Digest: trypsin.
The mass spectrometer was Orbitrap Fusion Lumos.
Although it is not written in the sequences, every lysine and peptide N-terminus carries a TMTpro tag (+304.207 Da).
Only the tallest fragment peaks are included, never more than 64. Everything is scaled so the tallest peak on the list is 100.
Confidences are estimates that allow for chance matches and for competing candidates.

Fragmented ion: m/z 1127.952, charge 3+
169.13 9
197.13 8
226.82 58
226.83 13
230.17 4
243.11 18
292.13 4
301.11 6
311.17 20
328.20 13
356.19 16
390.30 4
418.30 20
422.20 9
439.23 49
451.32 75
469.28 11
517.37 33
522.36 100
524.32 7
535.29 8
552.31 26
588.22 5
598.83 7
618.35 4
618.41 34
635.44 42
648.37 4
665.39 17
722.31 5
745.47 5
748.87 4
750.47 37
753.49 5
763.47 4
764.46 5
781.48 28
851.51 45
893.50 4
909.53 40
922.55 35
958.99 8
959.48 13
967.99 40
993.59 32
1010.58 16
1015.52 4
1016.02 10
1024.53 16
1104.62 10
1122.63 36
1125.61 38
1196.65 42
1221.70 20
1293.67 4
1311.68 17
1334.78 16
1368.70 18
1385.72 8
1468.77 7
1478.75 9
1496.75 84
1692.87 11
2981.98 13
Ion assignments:
y2	522.36
b11	1496.75
y1	451.32
int QPVN	439.23
y5	851.51
y3	635.44
b8	1196.65
b5	909.53
b7	1125.61
y4	750.47
y8	1122.63
y6	922.55
b3	618.41
b2	517.37
y7	993.59
b4	781.48
int PVNQI	552.31
b1	418.30
y9	1221.70
int PVN	311.17
b10	1368.70
int NQ	243.11
int PVNQIL	665.39
b9	1311.68
y10	1334.78
int NQI	356.19
b6	1010.58
b13	1692.87
int NQIL	469.28
y8-H2O	1104.62
int PV-CO	169.13
b11-H2O	1478.75
int PV	197.13
a11	1468.77
int N(+0.98)GQ	301.11
a4	753.49
b4-H2O	763.47
a1	390.30
int YQ	292.13
b9-H2O	1293.67
Hits:
- LVTYQTDAN(+0.98)GQPVNQILVEAATDIAK | very high
Formula: C137[13C]14H247N33[15N]4O49
Share of listed intensity explained: 80%
Bond coverage: 22 of 25
Order not fixed by the main ion series: P12-V13, N14-I16